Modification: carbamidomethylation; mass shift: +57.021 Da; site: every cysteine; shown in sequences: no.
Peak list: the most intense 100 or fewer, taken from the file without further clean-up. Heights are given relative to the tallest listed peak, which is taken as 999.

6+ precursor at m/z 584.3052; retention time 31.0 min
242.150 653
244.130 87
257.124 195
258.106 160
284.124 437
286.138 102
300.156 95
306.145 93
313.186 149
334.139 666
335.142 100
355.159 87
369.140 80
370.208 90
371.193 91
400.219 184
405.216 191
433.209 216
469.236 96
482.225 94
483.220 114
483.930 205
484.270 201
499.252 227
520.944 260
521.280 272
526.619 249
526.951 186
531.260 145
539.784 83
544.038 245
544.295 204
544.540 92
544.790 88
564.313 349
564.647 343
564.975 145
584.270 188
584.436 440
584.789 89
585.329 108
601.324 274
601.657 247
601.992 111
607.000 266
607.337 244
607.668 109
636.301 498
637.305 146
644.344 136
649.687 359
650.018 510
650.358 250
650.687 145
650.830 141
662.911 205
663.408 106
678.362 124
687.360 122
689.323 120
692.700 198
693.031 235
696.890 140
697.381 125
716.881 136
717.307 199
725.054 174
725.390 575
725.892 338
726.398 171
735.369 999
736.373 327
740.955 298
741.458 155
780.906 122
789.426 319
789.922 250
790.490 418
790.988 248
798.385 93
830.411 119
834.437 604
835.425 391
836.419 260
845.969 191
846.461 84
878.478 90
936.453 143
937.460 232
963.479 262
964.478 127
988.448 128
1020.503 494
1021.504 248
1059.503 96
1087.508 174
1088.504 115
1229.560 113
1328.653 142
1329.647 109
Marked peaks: 789.426 (y6), 696.890 (y11 2+), 725.390 (y12 2+), 483.930 (y12 3+), 526.619 (y13 3+), 845.969 (y14 2+), 564.313 (y14 3+), 607.000 (y15 3+), 649.687 (y17 3+), 692.700 (y18 3+), 725.054 (y19 3+), 242.150 (b2), 313.186 (b3), 370.208 (b4), 499.252 (b5), 798.385 (b8), 1229.560 (b12), 1328.653 (b13), 521.280 (y8-H2O 2+), 716.881 (y12-NH3 2+), 780.906 (y13-NH3 2+), 482.225 (b5-NH3), 257.124 (int. QAG), 258.106 (int. AGE), 284.124 (int. PEG), 300.156 (int. GEI), 355.159 (int. PEGA), 371.193 (int. AGEI), 400.219 (int. KDGV), 483.220 (int. PEGAQ), 526.951 (y13 3+ M+1), 564.647 (y14 3+ M+1), 607.337 (y15 3+ M+1), 607.668 (y15 3+ M+2), 650.018 (y17 3+ M+1), 650.358 (y17 3+ M+2), 650.687 (y17 3+ M+3), 693.031 (y18 3+ M+1), 725.892 (y12 2+ M+1), 726.398 (y12 2+ M+2), 1329.647 (b13 M+1)
Interpretation: IQAGEIGEMKDGVPEGAQLQGPVHRNPTYRPR
Confidence in the match: very strong, 99%
Chemical formula: C150H242N48O47S
Monoisotopic mass: 3499.7743 Da
Bonds covered: 15 of 31
Protein match: Y-box-binding protein 3 (YBX3, P16989)
Protein positions: 259-290
Taxon: Homo sapiens

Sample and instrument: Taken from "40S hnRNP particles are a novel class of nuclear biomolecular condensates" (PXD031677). The biological source of the sample is Homo sapiens. Digestion of the proteins employed trypsin.